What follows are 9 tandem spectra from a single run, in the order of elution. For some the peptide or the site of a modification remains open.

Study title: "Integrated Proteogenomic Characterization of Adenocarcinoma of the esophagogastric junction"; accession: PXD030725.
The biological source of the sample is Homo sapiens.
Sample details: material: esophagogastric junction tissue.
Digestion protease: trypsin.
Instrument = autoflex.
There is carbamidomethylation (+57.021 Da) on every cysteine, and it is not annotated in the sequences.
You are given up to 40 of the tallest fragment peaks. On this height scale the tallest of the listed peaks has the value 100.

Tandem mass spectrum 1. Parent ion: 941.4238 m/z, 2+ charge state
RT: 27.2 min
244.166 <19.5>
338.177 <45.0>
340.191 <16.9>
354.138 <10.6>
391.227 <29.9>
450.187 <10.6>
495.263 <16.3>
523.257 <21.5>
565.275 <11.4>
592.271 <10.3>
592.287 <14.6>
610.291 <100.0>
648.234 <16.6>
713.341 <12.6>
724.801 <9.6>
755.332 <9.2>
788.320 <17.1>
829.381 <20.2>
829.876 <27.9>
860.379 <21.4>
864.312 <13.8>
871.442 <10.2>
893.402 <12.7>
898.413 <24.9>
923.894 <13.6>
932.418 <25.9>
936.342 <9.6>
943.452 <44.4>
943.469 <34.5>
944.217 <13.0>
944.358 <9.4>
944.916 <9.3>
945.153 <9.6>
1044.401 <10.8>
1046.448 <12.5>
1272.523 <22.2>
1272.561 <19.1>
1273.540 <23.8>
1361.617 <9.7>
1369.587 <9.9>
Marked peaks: -
Rank 1: not identified
Observed mass: 1880.833 Da

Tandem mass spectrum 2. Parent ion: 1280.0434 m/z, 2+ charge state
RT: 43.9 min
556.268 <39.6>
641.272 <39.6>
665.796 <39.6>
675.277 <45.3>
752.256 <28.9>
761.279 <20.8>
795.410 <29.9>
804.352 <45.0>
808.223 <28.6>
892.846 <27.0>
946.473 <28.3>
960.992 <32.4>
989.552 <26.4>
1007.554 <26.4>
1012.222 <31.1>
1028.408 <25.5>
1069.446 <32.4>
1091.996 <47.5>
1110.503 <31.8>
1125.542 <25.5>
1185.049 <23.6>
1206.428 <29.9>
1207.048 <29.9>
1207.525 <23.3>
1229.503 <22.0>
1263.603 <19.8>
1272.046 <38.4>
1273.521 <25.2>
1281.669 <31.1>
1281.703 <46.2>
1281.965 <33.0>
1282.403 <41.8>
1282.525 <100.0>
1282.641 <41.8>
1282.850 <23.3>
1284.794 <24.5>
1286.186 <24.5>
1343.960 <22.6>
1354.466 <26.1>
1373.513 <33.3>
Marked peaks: -
Rank 1: unknown
Observed mass: 2558.072 Da

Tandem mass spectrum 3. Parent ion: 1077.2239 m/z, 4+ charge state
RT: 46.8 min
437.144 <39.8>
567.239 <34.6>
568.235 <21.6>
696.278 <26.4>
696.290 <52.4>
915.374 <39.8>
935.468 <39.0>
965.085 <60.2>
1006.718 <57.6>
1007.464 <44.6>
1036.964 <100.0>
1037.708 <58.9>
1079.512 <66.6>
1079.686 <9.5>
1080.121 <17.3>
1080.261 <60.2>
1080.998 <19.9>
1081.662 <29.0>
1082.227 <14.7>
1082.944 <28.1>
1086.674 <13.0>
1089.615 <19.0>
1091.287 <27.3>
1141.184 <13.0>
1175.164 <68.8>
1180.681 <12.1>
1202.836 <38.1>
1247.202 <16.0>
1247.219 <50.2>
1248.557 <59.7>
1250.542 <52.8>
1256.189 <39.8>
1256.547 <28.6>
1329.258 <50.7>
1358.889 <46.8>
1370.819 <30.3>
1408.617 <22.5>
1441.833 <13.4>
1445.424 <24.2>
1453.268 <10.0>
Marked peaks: -
Rank 1: no peptide assigned
Observed mass: 4304.866 Da

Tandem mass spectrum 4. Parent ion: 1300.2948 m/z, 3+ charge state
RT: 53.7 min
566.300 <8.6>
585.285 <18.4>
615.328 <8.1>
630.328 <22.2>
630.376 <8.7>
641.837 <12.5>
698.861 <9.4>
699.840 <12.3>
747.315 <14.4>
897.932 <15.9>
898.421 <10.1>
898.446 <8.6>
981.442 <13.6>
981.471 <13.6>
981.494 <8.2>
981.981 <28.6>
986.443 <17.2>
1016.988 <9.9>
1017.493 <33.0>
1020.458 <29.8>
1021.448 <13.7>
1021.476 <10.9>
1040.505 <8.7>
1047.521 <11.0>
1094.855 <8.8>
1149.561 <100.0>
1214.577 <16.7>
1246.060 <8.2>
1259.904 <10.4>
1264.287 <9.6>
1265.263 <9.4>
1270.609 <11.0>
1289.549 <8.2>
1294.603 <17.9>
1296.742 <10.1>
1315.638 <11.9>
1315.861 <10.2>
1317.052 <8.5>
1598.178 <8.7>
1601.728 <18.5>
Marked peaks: -
Rank 1: no peptide assigned
Observed mass: 3897.863 Da

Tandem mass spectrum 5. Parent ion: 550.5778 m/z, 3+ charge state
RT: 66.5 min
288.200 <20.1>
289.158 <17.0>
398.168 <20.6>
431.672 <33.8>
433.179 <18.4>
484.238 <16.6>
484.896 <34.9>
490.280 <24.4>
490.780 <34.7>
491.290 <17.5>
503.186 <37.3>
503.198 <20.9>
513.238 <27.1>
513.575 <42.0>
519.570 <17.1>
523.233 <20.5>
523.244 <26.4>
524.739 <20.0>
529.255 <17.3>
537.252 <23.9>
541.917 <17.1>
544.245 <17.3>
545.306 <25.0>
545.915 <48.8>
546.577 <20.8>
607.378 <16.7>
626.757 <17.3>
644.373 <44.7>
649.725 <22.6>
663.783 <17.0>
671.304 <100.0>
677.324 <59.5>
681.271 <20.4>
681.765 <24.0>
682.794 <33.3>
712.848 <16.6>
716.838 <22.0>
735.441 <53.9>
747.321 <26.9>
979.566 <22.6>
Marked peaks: -
Rank 1: no confident match
Observed mass: 1648.712 Da

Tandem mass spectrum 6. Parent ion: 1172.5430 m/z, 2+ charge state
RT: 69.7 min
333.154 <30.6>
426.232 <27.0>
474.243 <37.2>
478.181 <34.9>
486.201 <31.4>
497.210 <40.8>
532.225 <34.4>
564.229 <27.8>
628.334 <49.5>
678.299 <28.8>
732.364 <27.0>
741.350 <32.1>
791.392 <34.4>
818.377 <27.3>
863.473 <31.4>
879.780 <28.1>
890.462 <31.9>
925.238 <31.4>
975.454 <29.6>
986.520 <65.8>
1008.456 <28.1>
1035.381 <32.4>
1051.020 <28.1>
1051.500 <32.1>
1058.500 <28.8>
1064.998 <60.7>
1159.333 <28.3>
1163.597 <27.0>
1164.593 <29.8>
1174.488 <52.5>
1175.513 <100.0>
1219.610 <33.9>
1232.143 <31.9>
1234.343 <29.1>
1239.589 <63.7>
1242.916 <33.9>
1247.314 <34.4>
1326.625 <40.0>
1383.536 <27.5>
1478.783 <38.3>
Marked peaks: -
Rank 1: none found
Observed mass: 2343.071 Da

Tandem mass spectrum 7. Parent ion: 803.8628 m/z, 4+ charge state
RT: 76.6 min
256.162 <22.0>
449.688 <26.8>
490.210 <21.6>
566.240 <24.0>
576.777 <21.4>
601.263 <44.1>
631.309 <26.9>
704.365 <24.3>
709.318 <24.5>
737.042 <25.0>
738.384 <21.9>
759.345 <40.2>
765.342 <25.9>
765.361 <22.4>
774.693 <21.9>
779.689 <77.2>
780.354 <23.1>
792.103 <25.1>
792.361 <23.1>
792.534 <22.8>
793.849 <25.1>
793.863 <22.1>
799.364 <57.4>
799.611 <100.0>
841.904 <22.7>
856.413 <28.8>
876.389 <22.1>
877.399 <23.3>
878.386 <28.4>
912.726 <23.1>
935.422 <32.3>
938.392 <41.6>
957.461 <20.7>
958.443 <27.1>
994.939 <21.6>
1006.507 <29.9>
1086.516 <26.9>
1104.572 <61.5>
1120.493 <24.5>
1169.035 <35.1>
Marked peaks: -
Rank 1: unidentified
Observed mass: 3211.422 Da

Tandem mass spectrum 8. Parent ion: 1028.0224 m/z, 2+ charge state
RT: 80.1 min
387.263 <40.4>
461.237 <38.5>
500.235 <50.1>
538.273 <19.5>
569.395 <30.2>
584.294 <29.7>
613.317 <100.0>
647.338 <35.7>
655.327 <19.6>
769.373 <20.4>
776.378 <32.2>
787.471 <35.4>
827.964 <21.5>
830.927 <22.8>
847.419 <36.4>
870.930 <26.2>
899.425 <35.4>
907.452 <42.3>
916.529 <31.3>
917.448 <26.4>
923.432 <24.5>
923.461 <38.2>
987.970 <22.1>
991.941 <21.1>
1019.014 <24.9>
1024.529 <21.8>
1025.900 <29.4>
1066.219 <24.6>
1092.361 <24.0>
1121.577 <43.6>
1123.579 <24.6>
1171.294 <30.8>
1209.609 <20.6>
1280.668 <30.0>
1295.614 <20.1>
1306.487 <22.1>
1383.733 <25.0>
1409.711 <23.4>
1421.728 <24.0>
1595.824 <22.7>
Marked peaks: 1024.53 y9 | 1121.58 y10 | 500.24 b4 | 613.32 b5 | 847.42 b7 | 1019.01 prec-H2O^2
Rank 1: EIQEIFSSPACLTGSFLR, low
Observed mass: 2054.030 Da

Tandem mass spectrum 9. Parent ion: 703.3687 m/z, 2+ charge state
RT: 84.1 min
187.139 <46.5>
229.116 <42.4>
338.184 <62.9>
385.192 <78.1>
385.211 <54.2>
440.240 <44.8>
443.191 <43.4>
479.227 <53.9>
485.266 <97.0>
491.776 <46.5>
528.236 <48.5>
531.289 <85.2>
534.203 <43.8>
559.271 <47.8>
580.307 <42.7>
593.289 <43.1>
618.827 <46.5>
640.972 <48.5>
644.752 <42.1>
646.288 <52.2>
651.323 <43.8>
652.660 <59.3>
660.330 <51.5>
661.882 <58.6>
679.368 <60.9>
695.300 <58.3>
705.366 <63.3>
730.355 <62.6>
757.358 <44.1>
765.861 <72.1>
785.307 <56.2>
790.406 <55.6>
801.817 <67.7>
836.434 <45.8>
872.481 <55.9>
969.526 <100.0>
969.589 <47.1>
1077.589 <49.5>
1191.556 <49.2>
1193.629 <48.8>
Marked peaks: -
Rank 1: no reliable match
Observed mass: 1404.723 Da